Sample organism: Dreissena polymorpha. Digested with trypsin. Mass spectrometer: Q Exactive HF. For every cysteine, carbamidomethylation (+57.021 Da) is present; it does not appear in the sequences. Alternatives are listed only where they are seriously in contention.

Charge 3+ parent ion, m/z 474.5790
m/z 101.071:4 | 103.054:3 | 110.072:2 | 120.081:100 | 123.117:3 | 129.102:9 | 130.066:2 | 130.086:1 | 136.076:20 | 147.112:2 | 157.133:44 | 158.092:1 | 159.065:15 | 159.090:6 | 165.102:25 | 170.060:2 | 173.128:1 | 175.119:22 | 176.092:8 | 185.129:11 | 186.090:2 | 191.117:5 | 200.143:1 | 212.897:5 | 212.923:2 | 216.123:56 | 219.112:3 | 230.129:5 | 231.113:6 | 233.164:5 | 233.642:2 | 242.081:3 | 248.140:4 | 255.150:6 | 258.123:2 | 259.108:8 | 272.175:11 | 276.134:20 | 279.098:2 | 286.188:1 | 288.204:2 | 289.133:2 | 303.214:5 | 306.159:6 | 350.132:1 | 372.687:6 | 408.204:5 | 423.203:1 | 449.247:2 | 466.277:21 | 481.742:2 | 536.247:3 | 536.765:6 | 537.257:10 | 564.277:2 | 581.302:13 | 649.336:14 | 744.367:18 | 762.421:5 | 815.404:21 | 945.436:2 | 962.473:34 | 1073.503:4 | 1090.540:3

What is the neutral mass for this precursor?
Evaluating 3 × (m/z − 1.00728) gives 1420.715 Da.

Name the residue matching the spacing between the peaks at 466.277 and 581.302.
A residue mass of 115.027, that of aspartate (D), matches the observed gap of 115.025.

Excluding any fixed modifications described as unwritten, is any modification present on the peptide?
No, none.

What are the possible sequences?
ALFQFAYDYKR
Est. probability: 0.99

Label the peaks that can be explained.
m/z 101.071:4 imm Q | 103.054:3 n/a | 110.072:2 n/a | 120.081:100 imm F | 123.117:3 n/a | 129.102:9 n/a | 130.066:2 n/a | 130.086:1 n/a | 136.076:20 imm Y | 147.112:2 n/a | 157.133:44 a2 | 158.092:1 y1-NH3 | 159.065:15 n/a | 159.090:6 n/a | 165.102:25 n/a | 170.060:2 n/a | 173.128:1 n/a | 175.119:22 y1 | 176.092:8 n/a | 185.129:11 b2 | 186.090:2 n/a | 191.117:5 internal FA-CO | 200.143:1 n/a | 212.897:5 n/a | 212.923:2 n/a | 216.123:56 n/a | 219.112:3 internal FA | 230.129:5 n/a | 231.113:6 n/a | 233.164:5 n/a | 233.642:2 y3^2 | 242.081:3 n/a | 248.140:4 internal FQ-CO | 255.150:6 n/a | 258.123:2 n/a | 259.108:8 n/a | 272.175:11 n/a | 276.134:20 internal FQ | 279.098:2 internal YD | 286.188:1 y2-NH3 | 288.204:2 n/a | 289.133:2 n/a | 303.214:5 y2 | 306.159:6 n/a | 350.132:1 internal AYD | 372.687:6 y5^2 | 408.204:5 y6^2 | 423.203:1 internal FQF | 449.247:2 y3-NH3 | 466.277:21 y3 | 481.742:2 y7^2 | 536.247:3 n/a | 536.765:6 y8-H2O^2 | 537.257:10 y8-NH3^2 | 564.277:2 y4-NH3 | 581.302:13 y4 | 649.336:14 n/a | 744.367:18 y5 | 762.421:5 n/a | 815.404:21 y6 | 945.436:2 n/a | 962.473:34 y7 | 1073.503:4 y8-NH3 | 1090.540:3 y8

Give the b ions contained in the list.
b2.

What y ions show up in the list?
y1, y2, y3, y4, y5, y6, y7 and y8.